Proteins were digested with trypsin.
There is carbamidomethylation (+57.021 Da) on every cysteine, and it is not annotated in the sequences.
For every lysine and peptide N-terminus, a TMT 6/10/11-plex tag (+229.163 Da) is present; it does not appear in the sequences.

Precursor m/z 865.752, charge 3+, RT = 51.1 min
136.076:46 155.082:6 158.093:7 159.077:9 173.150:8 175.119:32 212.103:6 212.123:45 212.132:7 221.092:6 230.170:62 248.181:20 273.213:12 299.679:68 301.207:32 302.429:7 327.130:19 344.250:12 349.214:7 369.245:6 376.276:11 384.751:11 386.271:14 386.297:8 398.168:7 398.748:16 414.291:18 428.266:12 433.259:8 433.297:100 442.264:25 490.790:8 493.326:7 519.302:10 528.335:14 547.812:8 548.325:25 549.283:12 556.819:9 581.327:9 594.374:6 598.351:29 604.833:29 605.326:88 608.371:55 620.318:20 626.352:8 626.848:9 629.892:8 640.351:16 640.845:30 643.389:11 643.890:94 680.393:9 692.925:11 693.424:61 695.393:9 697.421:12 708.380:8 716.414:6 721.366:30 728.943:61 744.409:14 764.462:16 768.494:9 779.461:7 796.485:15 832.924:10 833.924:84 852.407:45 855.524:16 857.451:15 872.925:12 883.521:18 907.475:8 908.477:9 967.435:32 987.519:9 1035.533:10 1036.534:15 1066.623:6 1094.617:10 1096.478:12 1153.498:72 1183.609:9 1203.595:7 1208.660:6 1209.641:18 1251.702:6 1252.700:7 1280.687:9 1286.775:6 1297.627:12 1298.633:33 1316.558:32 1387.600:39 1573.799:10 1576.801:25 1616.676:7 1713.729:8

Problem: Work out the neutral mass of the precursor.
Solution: 2594.234 Da, where the mass equals 3 times (m/z − 1.00728).

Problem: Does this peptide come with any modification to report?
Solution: No, none to report.

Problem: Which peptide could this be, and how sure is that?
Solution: {"RPDVVSPGGNAYGEDMTATCLR": "high, 99%"}

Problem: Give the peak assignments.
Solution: 136.076 imm. Y; 158.093 y1-NH3; 175.119 y1; 212.103 int PGG; 230.170 cleaved tag; 299.679 b3 2+; 349.214 b4 2+; 386.271 b1; 398.748 b5 2+; 433.259 b6-H2O 2+; 442.264 b6 2+; 490.790 b7 2+; 519.302 b8 2+; 547.812 b9 2+; 549.283 y4; 581.327 b3-NH3; 598.351 b3; 604.833 b10 2+; 620.318 y5; 640.351 b11 2+; 680.393 b4-NH3; 697.421 b4; 721.366 y6; 768.494 a5; 779.461 b5-NH3; 796.485 b5; 852.407 y7; 855.524 a6; 883.521 b6; 967.435 y8; 1066.623 a9; 1094.617 b9; 1096.478 y9; 1153.498 y10; 1208.660 b10; 1316.558 y11; 1387.600 y12

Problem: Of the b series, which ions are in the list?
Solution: b1, b3, b4, b5, b6, b7, b8, b9, b10 and b11.

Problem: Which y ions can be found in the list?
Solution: y1, y4, y5, y6, y7, y8, y9, y10, y11 and y12.

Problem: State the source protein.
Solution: Allophycocyanin alpha chain (apcA, P06112, Synechococcus sp.), residues 62 to 83.

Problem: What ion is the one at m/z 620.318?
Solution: Ion y5 is the peak at m/z 620.318: the last 5 residues (ATCLR), charge 1+.